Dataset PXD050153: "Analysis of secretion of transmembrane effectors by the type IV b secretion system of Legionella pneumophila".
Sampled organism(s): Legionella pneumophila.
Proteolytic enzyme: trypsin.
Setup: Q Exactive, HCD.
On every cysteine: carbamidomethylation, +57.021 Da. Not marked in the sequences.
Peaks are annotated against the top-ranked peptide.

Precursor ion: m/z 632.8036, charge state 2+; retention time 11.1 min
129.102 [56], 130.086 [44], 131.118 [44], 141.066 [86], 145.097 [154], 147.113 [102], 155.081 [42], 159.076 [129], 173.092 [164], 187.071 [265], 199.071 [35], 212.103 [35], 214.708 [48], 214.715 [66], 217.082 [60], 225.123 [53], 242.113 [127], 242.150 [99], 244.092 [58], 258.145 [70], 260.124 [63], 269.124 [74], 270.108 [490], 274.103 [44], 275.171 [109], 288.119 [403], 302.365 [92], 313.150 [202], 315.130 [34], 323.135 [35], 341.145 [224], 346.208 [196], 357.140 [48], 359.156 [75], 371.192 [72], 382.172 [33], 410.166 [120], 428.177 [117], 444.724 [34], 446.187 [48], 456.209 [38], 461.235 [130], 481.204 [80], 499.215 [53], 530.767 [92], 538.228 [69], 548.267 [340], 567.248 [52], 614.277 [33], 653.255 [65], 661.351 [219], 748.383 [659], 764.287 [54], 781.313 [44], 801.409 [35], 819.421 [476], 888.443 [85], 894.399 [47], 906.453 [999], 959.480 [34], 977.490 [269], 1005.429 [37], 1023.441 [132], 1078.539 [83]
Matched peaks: y1-H2O+ 129.102, y1-NH3+ 130.086, internal TA-CO 145.097, y1+ 147.113, internal TA-H2O 155.081, a2+ 159.076, internal TA 173.092, b2+ 187.071, internal DT-H2O 199.071, internal DT 217.082, y2-NH3+ 258.145, a3+ 260.124, b3-H2O+ 270.108, internal SDA 274.103, y2+ 275.171, b3+ 288.119, internal DAQ 315.130, b4-H2O+ 341.145, y3+ 346.208, b4+ 359.156, b5-H2O+ 428.177, y9-H2O++ 444.724, b5+ 446.187, y4+ 461.235, b6-H2O+ 499.215, y11-H2O++ 530.767, y5+ 548.267, y6+ 661.351, y7+ 748.383, y8-H2O+ 801.409, y8+ 819.421, y9-H2O+ 888.443, y9+ 906.453, y10-H2O+ 959.480, y10+ 977.490, y11+ 1078.539
Top candidate: ADTASASLSDAQK (confident)
Formula: C50H85N15O23; Calculated monoisotopic mass: 1263.5943 Da; Mass error: -1.3 ppm; Matched intensity: 77%; Bond coverage: 11 of 12; Specificity: one end was not made by the enzyme; Residues whose order the peaks leave open: A1-D2